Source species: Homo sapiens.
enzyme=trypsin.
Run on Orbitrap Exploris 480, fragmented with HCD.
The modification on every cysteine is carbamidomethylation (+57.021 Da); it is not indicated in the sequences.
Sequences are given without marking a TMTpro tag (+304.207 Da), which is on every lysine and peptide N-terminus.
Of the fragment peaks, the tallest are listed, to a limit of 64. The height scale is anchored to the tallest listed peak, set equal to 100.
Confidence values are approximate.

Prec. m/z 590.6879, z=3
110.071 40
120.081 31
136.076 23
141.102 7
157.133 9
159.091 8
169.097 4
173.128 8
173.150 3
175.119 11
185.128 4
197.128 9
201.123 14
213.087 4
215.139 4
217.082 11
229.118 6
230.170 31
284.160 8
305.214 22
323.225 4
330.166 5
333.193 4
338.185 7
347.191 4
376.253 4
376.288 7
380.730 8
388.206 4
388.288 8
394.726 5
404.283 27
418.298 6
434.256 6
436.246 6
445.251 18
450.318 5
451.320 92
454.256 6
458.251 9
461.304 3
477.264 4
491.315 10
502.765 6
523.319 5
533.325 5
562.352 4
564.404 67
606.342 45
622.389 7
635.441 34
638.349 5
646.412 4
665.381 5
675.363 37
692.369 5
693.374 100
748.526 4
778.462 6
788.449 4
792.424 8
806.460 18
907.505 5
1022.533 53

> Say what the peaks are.
157.133,int LA-CO
173.128,int SL-CO
185.128,int LA
197.128,int LT-H2O
201.123,int SL
215.139,int LT
217.082,int TD
229.118,int DL
305.214,cleaved tag
330.166,int LTD
376.288,a_1
404.283,b_1
451.320,y_1
491.315,b_2
564.404,y_2
606.342,b_3
635.441,y_3
665.381,a_4
675.363,b_4-H2O
693.374,b_4
748.526,y_4
778.462,a_5
788.449,b_5-H2O
806.460,b_5
907.505,b_6
1022.533,b_7

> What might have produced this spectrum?
* VSDSLTDLALK | 99%

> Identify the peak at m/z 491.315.
The peak at m/z 491.315 is b_2: the first 2 residues (VS), charge 1+.